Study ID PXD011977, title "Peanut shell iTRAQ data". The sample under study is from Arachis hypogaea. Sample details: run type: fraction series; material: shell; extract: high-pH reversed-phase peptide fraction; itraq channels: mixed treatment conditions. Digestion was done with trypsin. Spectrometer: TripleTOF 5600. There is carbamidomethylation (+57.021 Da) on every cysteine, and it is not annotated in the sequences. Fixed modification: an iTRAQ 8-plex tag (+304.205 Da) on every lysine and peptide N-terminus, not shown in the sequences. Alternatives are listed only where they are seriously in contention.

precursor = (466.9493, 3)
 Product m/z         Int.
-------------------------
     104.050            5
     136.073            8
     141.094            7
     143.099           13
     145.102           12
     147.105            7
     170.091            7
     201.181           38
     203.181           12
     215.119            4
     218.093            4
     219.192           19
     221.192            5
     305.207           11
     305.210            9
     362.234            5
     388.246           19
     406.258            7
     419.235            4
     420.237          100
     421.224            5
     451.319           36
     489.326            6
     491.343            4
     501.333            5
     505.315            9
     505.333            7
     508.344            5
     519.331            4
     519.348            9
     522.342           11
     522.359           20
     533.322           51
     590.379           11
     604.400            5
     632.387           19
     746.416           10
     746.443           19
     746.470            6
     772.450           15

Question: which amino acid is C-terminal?
Lysine, written K.

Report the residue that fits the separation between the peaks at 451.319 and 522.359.
For a gap of 71.040, the match is alanine (A), with residue mass 71.037.

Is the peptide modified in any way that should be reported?
Nope.

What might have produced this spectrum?
DLVNMAK (99%)

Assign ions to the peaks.
b1+ at 420.237, b2+ at 533.322, y1+ at 451.319, y2+ at 522.359, b3+ at 632.387, b4+ at 746.443, a2+ at 505.333, imm M at 104.050, a3+ at 604.400

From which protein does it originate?
Mediator of RNA polymerase II transcription subunit 36a (Ahy_A03g016818, A0A445E4F1), residues 185 to 191; the same sequence is also encoded elsewhere (other genes: 4).